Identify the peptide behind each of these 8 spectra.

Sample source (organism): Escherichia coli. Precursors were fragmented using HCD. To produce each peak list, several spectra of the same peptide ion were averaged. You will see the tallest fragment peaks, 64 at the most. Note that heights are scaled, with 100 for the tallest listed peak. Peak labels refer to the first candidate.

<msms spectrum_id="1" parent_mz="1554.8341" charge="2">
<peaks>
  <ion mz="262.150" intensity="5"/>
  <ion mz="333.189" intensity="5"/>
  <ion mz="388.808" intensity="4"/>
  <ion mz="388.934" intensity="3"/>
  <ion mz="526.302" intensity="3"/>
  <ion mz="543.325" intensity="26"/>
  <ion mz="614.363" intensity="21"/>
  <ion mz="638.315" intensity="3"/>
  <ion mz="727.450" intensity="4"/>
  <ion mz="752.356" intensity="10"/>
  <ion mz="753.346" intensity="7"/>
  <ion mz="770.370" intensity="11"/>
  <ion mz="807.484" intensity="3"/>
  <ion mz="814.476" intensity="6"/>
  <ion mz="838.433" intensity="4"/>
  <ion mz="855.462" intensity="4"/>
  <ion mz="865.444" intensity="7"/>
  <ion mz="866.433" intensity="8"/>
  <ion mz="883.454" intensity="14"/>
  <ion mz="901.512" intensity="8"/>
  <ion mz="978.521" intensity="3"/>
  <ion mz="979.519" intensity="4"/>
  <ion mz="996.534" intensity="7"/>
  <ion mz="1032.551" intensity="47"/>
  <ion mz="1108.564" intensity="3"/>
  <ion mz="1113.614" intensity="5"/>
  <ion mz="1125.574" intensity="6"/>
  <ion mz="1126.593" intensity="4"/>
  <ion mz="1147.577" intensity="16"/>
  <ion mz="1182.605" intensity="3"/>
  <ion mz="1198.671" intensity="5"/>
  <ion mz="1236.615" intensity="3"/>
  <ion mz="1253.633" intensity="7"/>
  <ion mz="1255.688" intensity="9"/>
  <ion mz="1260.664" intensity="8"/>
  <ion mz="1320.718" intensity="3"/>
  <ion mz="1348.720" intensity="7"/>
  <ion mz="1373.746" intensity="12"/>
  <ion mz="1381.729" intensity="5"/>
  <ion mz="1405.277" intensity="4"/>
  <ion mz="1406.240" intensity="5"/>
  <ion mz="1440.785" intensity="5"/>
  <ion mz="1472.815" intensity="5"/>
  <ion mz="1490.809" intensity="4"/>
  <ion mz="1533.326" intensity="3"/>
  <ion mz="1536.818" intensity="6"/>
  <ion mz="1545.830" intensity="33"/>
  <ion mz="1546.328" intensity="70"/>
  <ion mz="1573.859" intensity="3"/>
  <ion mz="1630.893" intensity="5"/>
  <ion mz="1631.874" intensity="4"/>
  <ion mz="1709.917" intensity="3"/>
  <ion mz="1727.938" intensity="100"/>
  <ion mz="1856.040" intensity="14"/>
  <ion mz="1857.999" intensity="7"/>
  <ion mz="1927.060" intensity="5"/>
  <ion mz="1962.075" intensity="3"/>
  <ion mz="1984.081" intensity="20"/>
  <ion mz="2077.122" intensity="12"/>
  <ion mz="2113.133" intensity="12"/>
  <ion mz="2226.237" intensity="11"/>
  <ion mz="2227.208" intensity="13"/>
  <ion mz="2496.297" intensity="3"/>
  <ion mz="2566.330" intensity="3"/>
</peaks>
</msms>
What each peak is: [(262.15, "y2"), (333.19, "y3"), (526.30, "y5-NH3"), (543.33, "y5"), (614.36, "y6"), (727.45, "y7"), (752.36, "b8-H2O"), (753.35, "b8-NH3"), (770.37, "b8"), (814.48, "y8"), (855.46, "y17-H2O++"), (865.44, "b9-H2O"), (866.43, "b9-NH3"), (883.45, "b9"), (901.51, "y9"), (978.52, "b10-H2O"), (979.52, "b10-NH3"), (996.53, "b10"), (1032.55, "y10"), (1108.56, "b11-NH3"), (1113.61, "y22++"), (1125.57, "b11"), (1126.59, "b11 M+1"), (1147.58, "y11"), (1182.61, "b12"), (1198.67, "y24++"), (1236.62, "b13-NH3"), (1253.63, "b13"), (1255.69, "y25++"), (1260.66, "y12"), (1348.72, "y27++"), (1373.75, "y13"), (1381.73, "b14"), (1405.28, "y28++"), (1440.79, "y29++"), (1472.82, "y14"), (1545.83, "precursor-H2O++"), (1546.33, "precursor-NH3++"), (1573.86, "y15"), (1630.89, "y16"), (1631.87, "y16 M+1"), (1709.92, "y17-H2O"), (1727.94, "y17"), (1856.04, "y18"), (1927.06, "y19"), (1962.08, "b20"), (1984.08, "y20"), (2077.12, "b21"), (2113.13, "y21"), (2226.24, "y22"), (2227.21, "y22 M+1"), (2566.33, "b26")]
ID: EVALGENGIIEGAKPGTVLIDMSSIAPLASR
Probability: 99%
Chemical formula: C135H230N36O45S | Taxon: Escherichia coli

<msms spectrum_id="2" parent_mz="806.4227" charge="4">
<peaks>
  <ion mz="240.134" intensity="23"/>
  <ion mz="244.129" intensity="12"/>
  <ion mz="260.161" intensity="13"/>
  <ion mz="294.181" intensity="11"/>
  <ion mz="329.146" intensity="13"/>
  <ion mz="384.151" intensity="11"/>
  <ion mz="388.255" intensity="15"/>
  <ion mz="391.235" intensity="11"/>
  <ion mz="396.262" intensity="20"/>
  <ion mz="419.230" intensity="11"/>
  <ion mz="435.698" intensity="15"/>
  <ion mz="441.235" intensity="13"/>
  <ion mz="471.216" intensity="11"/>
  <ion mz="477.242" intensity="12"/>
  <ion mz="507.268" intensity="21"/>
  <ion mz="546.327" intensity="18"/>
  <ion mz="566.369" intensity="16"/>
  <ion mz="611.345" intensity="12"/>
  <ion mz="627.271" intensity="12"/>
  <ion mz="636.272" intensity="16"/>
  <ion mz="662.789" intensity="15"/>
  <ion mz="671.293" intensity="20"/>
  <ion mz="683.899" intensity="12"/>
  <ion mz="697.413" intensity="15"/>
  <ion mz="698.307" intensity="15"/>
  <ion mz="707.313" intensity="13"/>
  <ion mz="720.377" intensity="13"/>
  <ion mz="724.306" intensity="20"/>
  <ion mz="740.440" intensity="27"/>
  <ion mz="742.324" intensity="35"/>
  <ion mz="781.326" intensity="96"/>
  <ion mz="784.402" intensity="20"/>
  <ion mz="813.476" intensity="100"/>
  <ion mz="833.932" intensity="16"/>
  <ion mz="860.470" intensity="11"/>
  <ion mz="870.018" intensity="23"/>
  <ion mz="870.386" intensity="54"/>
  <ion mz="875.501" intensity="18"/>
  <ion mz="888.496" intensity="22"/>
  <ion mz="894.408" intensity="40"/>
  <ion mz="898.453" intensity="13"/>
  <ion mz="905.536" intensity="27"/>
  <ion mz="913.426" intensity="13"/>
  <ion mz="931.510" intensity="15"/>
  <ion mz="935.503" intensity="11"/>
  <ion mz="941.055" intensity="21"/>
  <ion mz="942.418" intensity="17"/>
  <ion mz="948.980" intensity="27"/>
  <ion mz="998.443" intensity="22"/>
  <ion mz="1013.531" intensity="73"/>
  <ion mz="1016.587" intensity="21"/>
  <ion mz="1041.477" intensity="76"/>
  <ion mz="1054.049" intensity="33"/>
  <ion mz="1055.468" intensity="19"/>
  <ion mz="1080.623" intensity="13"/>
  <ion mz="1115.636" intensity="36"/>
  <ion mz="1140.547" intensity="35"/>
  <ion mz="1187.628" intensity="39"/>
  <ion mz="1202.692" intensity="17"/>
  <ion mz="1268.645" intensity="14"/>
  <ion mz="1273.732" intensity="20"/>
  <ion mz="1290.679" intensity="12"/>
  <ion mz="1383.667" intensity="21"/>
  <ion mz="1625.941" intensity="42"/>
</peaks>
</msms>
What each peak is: [(240.13, "int(PAA)"), (260.16, "y2"), (329.15, "int(DAAA)"), (388.26, "y3"), (435.70, "b9++"), (471.22, "b10++"), (546.33, "y5"), (627.27, "b14-H2O++"), (636.27, "b14++"), (662.79, "b15-H2O++"), (671.29, "b7"), (698.31, "b16-H2O++"), (707.31, "b16++"), (742.32, "b8"), (813.48, "y16++"), (870.02, "y17++"), (870.39, "b9"), (888.50, "y8"), (905.54, "y18++"), (941.06, "y19++"), (998.44, "b11"), (1016.59, "y9"), (1055.47, "b12"), (1202.69, "y11"), (1273.73, "y12"), (1625.94, "y16")]
ID: GGGRPDMAQAGGTDAAALPAALASVKGWVSAKLQ
Probability: 99%
Chemical formula: C139H228N42O44S | Taxon: Escherichia coli

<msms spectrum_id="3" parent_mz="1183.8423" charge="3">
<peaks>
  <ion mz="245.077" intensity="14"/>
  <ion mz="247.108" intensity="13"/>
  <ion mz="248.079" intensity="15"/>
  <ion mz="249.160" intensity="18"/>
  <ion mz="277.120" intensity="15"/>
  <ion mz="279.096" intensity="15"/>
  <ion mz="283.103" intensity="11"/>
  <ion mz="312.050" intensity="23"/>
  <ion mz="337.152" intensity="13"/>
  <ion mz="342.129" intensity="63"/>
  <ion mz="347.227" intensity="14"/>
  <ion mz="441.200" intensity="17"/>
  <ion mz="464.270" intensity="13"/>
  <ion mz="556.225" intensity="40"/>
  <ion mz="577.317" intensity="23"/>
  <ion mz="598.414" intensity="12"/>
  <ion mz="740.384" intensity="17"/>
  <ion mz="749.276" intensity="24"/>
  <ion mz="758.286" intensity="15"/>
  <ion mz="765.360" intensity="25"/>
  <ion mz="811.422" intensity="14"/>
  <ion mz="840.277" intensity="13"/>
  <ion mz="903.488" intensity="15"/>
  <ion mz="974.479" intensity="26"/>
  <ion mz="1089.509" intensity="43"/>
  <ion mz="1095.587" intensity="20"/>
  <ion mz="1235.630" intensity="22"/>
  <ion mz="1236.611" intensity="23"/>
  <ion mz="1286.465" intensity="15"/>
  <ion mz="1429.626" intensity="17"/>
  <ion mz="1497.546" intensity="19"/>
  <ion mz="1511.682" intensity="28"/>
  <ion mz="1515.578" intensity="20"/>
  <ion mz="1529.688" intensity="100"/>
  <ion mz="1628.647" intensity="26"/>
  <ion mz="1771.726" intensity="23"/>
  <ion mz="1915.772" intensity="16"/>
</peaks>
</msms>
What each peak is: [(245.08, "int(ED)"), (279.10, "int(DY)"), (342.13, "int(PED)"), (347.23, "y3"), (441.20, "int(PEDV)"), (556.23, "int(PEDVD)"), (577.32, "y5"), (740.38, "y6"), (749.28, "b15-H2O++"), (758.29, "b15++"), (765.36, "y13++"), (811.42, "y7"), (974.48, "y8"), (1089.51, "y9"), (1286.47, "b12"), (1497.55, "b15-H2O"), (1511.68, "y13-H2O"), (1515.58, "b15"), (1529.69, "y13"), (1628.65, "b16")]
ID: GEEDGVDNSHMDASALYTQPEDVDYAYTELSK
Probability: 90%
Chemical formula: C150H221N37O61S | Taxon: Escherichia coli

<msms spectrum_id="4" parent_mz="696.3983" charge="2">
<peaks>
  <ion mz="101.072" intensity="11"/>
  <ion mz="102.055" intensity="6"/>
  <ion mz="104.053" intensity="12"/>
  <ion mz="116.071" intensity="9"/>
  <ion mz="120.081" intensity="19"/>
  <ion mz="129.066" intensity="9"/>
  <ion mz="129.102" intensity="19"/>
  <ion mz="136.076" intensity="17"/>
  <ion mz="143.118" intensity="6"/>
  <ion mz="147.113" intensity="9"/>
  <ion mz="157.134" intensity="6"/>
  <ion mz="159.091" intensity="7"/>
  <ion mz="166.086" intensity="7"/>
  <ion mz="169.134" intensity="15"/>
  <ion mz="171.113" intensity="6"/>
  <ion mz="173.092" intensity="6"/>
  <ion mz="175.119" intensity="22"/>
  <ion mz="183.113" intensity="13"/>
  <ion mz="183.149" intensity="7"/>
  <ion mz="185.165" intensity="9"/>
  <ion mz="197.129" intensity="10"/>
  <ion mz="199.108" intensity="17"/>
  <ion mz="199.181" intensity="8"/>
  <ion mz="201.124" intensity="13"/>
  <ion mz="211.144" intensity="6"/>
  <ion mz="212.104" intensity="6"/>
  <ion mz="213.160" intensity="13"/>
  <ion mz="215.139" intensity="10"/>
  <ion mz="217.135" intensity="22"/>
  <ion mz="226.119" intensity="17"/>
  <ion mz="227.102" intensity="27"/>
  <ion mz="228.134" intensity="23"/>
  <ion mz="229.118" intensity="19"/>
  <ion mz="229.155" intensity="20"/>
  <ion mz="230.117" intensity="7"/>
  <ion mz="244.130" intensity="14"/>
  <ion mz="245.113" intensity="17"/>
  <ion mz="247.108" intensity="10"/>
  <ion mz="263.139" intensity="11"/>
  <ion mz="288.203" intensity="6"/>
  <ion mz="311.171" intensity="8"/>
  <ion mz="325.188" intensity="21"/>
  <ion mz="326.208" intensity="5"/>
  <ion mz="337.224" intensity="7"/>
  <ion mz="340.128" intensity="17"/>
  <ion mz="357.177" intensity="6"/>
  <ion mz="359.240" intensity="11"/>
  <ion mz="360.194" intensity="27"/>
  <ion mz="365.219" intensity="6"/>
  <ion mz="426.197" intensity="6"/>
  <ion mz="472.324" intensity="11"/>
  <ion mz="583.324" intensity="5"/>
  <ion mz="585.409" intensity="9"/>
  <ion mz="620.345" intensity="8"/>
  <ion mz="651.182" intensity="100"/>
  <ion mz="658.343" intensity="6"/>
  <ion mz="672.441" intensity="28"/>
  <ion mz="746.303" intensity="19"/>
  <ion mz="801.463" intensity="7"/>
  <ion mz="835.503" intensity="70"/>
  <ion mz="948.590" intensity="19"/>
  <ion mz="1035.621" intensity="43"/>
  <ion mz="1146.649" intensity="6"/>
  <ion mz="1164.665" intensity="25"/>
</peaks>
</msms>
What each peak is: [(101.07, "a2"), (102.06, "imm. E"), (129.07, "b2"), (136.08, "imm. Y"), (175.12, "y1"), (228.13, "b3"), (288.20, "y2"), (357.18, "b4"), (359.24, "y3"), (426.20, "b5-H2O"), (472.32, "y4"), (585.41, "y5"), (672.44, "y6"), (835.50, "y7"), (948.59, "y8"), (1035.62, "y9"), (1146.65, "y10-H2O"), (1164.67, "y10")]
ID: GAVESIYSILALR
Probability: 99%
Chemical formula: C63H106N16O19 | Taxon: Escherichia coli

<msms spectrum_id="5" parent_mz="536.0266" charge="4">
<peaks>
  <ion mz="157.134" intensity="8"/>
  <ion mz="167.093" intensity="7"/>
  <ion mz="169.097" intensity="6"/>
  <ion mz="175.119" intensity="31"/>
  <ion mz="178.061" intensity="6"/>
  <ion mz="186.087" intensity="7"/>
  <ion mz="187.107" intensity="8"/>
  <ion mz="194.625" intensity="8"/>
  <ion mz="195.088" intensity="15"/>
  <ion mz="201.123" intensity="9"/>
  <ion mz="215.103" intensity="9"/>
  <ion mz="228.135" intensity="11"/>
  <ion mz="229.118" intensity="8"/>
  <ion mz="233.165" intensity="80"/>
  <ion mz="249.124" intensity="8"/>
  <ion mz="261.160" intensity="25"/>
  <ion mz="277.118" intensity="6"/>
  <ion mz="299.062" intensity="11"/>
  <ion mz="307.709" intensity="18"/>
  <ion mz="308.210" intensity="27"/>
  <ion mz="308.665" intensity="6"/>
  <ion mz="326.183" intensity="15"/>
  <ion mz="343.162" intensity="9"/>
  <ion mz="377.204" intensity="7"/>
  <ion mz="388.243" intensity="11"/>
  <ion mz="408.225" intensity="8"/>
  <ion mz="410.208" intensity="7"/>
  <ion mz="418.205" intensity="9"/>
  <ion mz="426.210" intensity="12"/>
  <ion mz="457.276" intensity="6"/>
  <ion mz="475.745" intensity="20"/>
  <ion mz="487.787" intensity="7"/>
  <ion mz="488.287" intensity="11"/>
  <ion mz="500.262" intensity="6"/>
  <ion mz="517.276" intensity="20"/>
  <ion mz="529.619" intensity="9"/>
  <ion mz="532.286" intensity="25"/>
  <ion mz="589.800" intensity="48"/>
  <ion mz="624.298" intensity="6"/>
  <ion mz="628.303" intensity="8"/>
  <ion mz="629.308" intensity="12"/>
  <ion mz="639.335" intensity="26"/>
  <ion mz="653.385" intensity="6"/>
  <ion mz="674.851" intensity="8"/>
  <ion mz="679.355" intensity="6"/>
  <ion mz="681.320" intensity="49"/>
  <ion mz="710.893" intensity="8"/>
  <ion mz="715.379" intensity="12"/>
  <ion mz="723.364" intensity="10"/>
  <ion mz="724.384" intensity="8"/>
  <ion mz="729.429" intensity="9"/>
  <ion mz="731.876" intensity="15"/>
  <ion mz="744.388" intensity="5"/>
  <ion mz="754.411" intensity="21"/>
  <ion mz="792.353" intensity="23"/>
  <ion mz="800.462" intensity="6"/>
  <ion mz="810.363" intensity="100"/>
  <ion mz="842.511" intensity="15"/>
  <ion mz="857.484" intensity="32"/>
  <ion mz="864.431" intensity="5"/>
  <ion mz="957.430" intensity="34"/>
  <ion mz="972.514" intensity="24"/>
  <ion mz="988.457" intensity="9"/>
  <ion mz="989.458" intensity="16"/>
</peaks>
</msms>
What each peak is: [(167.09, "a2"), (175.12, "y1"), (194.63, "y3++"), (195.09, "b2"), (343.16, "int(QVD)"), (388.24, "y3"), (426.21, "y7++"), (475.75, "y8++"), (532.29, "y9++"), (589.80, "y10++"), (639.34, "y11++"), (679.36, "b7"), (723.36, "y13-NH3++"), (731.88, "y13++"), (864.43, "b9")]
ID: GHGKDALGQVDIVANYN[+0.9840]GRR
Probability: 85%
Chemical formula: C90H145N31O30 | Taxon: Escherichia coli

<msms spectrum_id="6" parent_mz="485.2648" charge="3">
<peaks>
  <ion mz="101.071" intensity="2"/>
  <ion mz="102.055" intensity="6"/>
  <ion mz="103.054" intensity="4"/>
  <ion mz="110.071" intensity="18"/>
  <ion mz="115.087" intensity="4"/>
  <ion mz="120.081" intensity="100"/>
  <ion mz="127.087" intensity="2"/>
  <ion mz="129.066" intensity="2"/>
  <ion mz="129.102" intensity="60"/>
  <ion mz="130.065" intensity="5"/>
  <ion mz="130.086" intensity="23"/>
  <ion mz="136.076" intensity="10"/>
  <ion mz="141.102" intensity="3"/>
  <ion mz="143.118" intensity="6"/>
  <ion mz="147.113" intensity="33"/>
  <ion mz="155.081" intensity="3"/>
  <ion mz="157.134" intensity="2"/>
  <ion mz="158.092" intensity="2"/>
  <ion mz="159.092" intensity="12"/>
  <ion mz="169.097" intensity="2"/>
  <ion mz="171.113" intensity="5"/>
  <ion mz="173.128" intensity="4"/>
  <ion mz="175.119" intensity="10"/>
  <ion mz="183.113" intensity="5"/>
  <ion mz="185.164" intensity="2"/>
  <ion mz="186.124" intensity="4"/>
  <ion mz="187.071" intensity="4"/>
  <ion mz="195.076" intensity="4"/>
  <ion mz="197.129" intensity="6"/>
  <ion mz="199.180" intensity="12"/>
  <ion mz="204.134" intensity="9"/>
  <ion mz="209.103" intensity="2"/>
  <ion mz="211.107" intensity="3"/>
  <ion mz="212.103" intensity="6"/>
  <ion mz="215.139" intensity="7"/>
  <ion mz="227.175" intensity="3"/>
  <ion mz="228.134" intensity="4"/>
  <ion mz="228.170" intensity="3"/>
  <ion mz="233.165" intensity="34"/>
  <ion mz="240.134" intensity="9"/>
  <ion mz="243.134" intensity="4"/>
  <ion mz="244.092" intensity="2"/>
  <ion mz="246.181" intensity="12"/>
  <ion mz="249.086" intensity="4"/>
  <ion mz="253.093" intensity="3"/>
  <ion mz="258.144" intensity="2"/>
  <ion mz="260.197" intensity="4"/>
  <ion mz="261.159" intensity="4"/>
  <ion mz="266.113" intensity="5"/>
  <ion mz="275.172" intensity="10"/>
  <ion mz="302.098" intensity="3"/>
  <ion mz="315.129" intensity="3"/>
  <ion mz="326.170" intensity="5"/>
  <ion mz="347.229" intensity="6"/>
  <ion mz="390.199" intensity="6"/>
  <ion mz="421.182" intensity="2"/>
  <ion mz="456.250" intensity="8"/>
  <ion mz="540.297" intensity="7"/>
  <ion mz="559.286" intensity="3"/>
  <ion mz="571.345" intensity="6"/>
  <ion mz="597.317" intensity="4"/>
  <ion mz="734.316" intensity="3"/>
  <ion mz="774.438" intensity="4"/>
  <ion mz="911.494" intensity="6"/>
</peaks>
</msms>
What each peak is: [(101.07, "imm. Q"), (110.07, "imm. H"), (120.08, "imm. F"), (129.10, "y1-H2O"), (130.09, "y1-NH3"), (141.10, "int(PA-CO)"), (147.11, "y1"), (169.10, "int(PA)"), (209.10, "int(AH)"), (212.10, "int(NP)"), (228.13, "int(IN)"), (233.17, "a2"), (244.09, "int(DQ)"), (253.09, "int(HD)"), (260.20, "y2"), (261.16, "b2"), (315.13, "int(DQA)"), (347.23, "y3"), (421.18, "int(PAHD)"), (456.25, "y8++"), (540.30, "y10++"), (597.32, "y11++"), (774.44, "y7"), (911.49, "y8")]
ID: FINPAHDQAISIK
Probability: 99%
Chemical formula: C66H104N18O19

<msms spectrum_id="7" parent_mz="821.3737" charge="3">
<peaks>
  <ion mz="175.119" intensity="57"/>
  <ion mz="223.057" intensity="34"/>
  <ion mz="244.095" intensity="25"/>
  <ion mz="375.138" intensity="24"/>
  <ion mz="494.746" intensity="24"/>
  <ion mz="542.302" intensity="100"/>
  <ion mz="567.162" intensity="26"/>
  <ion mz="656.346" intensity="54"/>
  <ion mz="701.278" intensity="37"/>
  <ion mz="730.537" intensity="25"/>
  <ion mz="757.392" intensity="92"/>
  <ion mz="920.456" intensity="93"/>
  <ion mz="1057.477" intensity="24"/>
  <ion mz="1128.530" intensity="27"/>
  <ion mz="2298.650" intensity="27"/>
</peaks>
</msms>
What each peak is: [(175.12, "y1"), (542.30, "y5"), (656.35, "y6"), (701.28, "b7"), (757.39, "y7"), (920.46, "y8")]
ID: GGQEDDVQVN[+0.9840]EADALYTNPAQAR
Probability: 90%
Chemical formula: C101H156N30O42 | Taxon: Escherichia coli

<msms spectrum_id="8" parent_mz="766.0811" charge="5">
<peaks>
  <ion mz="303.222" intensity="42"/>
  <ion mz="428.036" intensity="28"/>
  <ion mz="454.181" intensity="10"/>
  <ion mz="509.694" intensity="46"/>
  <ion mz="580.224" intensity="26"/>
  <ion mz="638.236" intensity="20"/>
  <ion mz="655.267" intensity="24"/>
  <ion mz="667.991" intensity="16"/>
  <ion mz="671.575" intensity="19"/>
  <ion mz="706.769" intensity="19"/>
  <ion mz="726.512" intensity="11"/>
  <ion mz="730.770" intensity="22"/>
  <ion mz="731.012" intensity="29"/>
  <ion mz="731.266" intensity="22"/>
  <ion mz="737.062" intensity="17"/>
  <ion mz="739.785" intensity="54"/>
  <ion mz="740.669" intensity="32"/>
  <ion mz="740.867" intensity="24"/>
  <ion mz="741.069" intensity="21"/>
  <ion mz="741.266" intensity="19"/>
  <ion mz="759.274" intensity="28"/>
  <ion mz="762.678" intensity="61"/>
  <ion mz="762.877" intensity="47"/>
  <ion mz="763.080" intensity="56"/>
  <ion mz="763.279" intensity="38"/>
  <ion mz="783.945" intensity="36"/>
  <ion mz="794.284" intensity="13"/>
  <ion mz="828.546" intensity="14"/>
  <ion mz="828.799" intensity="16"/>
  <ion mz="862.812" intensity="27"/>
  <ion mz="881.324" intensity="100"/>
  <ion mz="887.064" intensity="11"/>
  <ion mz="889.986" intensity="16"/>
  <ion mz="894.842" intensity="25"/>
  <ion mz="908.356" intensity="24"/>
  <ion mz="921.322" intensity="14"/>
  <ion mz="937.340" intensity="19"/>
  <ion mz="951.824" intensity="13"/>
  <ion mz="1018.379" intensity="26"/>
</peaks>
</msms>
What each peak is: [(454.18, "b8++"), (509.69, "y10++"), (580.22, "b10++"), (638.24, "y6"), (655.27, "b6"), (731.27, "y14-NH3++"), (739.79, "y14++"), (762.68, "precursor-NH3^5"), (762.88, "precursor-NH3^5 M+1"), (763.08, "precursor-NH3^5 M+2"), (763.28, "precursor-NH3^5 M+3"), (881.32, "y9"), (889.99, "y25+++"), (951.82, "b17++"), (1018.38, "y10")]
ID: GAHDHHHDHDHDGC[+57.0215]C[+57.0215]GGHGHDHGHEHGGEGC[+57.0215]C[+57.0215]GGK
Probability: 90%
Chemical formula: C147H200N62O54S4 | Taxon: Escherichia coli